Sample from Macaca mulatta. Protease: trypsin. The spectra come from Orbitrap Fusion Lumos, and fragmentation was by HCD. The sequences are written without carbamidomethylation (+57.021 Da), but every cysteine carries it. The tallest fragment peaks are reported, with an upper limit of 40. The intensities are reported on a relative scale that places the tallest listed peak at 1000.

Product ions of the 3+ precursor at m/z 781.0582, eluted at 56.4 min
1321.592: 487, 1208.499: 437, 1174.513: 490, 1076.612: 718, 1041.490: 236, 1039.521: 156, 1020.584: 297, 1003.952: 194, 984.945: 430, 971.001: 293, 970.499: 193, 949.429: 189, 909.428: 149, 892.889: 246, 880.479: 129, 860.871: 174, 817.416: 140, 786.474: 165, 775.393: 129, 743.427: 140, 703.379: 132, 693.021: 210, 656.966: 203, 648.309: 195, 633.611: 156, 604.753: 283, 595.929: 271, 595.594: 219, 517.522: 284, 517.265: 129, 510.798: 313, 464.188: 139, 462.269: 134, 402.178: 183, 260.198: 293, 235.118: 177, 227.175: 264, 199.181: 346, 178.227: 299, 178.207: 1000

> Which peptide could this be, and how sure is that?
YTHYNERDEIPHNDIALLK
ID confidence: 99%

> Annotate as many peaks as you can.
1321.592  b10
1208.499  b9
984.945  b16²⁺
510.798  y9²⁺
1020.584  y9
260.198  y2
971.001  y16²⁺+i
604.753  b9²⁺
892.889  b14²⁺
1041.490  b17²⁺
693.021  y17³⁺
648.309  int(PHNDIA)
970.499  y16²⁺
949.429  b15²⁺
402.178  b3
786.474  y7
464.188  int(PHND)
462.269  y8²⁺